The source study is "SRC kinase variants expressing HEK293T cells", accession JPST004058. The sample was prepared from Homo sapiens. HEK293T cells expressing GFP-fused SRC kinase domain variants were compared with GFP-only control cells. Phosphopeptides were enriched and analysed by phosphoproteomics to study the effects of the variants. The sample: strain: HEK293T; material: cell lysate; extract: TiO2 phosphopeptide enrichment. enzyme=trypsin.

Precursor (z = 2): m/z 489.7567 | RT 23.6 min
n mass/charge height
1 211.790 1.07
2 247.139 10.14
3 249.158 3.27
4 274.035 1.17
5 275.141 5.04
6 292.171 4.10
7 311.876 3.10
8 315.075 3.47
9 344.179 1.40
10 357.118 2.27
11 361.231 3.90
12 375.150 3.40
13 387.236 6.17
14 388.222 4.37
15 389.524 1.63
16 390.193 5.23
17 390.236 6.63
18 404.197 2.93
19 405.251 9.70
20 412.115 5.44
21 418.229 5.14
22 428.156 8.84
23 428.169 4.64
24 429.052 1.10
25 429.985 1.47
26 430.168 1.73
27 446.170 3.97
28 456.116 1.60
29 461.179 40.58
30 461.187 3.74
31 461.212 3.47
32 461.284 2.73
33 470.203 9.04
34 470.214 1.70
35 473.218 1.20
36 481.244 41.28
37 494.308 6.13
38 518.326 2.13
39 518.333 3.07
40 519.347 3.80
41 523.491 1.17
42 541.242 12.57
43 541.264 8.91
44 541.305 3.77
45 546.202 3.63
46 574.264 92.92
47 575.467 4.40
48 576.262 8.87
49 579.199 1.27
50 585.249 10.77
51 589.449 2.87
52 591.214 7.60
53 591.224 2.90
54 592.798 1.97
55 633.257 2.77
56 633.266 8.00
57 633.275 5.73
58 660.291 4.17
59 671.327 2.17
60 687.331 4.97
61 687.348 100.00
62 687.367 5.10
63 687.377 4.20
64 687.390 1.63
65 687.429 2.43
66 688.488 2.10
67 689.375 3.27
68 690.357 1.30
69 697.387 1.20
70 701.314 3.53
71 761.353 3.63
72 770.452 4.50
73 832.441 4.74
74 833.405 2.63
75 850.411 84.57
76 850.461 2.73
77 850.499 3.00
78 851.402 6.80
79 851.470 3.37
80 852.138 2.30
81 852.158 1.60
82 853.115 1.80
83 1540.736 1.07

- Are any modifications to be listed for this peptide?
  Yes. To be listed: phosphorylation on Y5.

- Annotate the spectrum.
  - y3 +Y[Phospho]AK, 461.179
- y4 +I, 574.264
- y5 +I, 687.348
- y5++, 344.179
- y6 +Y, 850.411
- b3 +KYI, 405.251
- b4 +I, 518.333
- b2-NH3, 275.141
- b3-H2O, 387.236
- b3-NH3, 388.222
- p-NH3++, 481.244
- int Y[Phospho]A, 315.075
- int IY[Phospho], 357.118
- int YII, 390.236
- int IY[Phospho]A, 428.156
- int IIY[Phospho], 470.203
- int IIY[Phospho]A, 541.242
- int YIIY[Phospho], 633.266

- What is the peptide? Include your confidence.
  KYIIY[Phospho]AK (0.99)

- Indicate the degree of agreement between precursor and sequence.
  Computed m/z 489.7566, giving +0.1 ppm error.

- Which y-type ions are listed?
  y3, y4, y5 and y6.

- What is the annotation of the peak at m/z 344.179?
  m/z 344.179 is assigned as y5++, that is, the last 5 residues (IIYAK), charge 2+.

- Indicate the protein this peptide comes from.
  DNA replication licensing factor MCM2 (MCM2, P49736), residues 722 to 728.